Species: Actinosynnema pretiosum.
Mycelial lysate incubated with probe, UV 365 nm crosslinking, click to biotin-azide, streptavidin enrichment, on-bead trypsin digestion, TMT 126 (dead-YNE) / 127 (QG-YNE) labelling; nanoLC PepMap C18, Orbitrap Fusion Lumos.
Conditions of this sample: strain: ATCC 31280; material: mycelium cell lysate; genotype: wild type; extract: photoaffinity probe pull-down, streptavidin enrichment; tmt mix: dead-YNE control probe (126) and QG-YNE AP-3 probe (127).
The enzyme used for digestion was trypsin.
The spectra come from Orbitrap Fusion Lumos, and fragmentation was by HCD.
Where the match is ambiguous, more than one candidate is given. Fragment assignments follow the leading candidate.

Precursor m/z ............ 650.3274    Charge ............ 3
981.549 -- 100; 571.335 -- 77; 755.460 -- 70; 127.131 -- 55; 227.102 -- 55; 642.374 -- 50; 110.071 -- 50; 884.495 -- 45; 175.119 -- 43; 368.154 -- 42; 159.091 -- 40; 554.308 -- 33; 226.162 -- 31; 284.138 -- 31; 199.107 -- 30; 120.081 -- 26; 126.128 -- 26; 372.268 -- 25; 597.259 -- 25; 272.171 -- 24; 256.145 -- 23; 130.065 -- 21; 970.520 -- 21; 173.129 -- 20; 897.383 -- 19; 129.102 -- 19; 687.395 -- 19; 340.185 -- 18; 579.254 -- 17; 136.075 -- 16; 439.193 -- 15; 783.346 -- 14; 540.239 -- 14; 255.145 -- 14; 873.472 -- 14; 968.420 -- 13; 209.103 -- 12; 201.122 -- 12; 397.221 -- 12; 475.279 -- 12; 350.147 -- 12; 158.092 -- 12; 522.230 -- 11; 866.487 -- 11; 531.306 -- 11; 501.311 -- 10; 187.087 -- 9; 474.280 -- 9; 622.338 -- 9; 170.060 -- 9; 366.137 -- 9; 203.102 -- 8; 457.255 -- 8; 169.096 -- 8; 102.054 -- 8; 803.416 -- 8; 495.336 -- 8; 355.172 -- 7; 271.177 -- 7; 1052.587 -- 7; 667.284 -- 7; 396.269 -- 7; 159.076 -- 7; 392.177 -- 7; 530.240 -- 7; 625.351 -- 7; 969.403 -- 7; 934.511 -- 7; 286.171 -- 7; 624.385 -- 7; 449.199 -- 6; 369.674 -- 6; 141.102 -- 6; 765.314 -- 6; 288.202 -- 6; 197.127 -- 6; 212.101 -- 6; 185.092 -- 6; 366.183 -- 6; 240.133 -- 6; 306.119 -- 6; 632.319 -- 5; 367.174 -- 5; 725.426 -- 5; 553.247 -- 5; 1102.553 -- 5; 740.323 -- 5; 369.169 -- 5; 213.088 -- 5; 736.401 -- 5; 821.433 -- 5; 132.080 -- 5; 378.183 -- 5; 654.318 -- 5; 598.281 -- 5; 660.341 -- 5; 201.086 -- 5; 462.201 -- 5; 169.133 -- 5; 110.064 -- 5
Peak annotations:
175.119,y1 +R
288.202,y2 +L
474.280,y3 +W
571.335,y4 +P
286.171,y4^2
642.374,y5 +A
755.460,y6 +L
884.495,y7 +E
981.549,y8 +P
1052.587,y9 +A
368.154,b3 +TEH
439.193,b4 +A
540.239,b5 +T
597.259,b6 +G
783.346,b7 +W
392.177,b7^2
897.383,b8 +N
449.199,b8^2
968.420,b9 +A
158.092,y1-NH3
271.177,y2-NH3
457.255,y3-NH3
554.308,y4-NH3
625.351,y5-NH3
866.487,y7-H2O
213.088,b2-H2O
350.147,b3-H2O
522.230,b5-H2O
579.254,b6-H2O
203.102,a2
141.102,internal AP-CO
159.076,internal TG
169.096,internal AP
199.107,internal PE-CO
209.103,internal HA
227.102,internal PE
256.145,internal PW-CO
284.138,internal PW
340.185,internal PEL
367.174,internal HATG
397.221,internal PWL
102.054,imm E
110.071,imm H
159.091,imm W
Best match: TEHATGWNAPELAPWLR
Match confidence: almost certain
Also possible: none in contention
PTMs: none
Molecular formula: C89H129N25O25
Theoretical neutral mass: 1947.9591 Da
Precursor mass error: +0.6 ppm
Bonds covered: 14 of 16
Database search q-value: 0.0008
Protein: M20/M25/M40 family metallo-hydrolase (KCV87_21055, A0AA45L290)
Stretches of unproven order: T1-H3